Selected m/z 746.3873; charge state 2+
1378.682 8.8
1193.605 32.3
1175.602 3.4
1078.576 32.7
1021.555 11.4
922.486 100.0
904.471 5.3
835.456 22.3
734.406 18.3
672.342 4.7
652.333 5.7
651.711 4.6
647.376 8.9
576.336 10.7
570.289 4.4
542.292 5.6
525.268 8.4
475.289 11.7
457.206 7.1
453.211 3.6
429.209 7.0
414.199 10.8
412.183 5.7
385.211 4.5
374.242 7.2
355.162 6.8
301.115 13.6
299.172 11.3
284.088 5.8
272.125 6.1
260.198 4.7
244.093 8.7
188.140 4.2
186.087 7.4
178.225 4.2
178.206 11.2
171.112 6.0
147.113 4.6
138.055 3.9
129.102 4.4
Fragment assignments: y1-H2O = 129.10 | y1 = 147.11 | b2 = 171.11 | internal GQ = 186.09 | internal QD = 244.09 | y2 = 260.20 | internal DGV = 272.13 | b3 = 299.17 | internal GQD = 301.12 | y3 = 374.24 | b4 = 414.20 | b5-H2O = 453.21 | y4 = 475.29 | a6 = 542.29 | b6 = 570.29 | y5 = 576.34 | y6 = 647.38 | y13-H2O 2+ = 652.33 | y7 = 734.41 | y8 = 835.46 | y9-H2O = 904.47 | y9 = 922.49 | y10 = 1021.56 | y11 = 1078.58 | y12-H2O = 1175.60 | y12 = 1193.61 | y14 = 1378.68
First choice: IGQDGVSTSATTNLK (prob. 0.99)
Calculated mass: 1490.7577 Da | Mass error: +1.6 ppm | Measured neutral mass: 1490.760 Da

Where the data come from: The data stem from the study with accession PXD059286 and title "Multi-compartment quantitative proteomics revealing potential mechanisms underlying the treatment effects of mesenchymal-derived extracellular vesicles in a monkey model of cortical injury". This one is from Macaca mulatta. High Select depletion of abundant plasma proteins, detergent-cocktail extraction, precipitation and on-pellet trypsin digestion (SEPOD); nano-LC on 65 cm CSH C18 column, 180 min gradient, Orbitrap Fusion Lumos DDA, 240k MS1, HCD MS2 in Orbitrap. The sample: material: depleted plasma; health: cortical injury of primary motor cortex; time: 14 days after injury (before second infusion). The peptides result from digestion with trypsin. Fragment spectra were generated by HCD and measured on Orbitrap Fusion Lumos.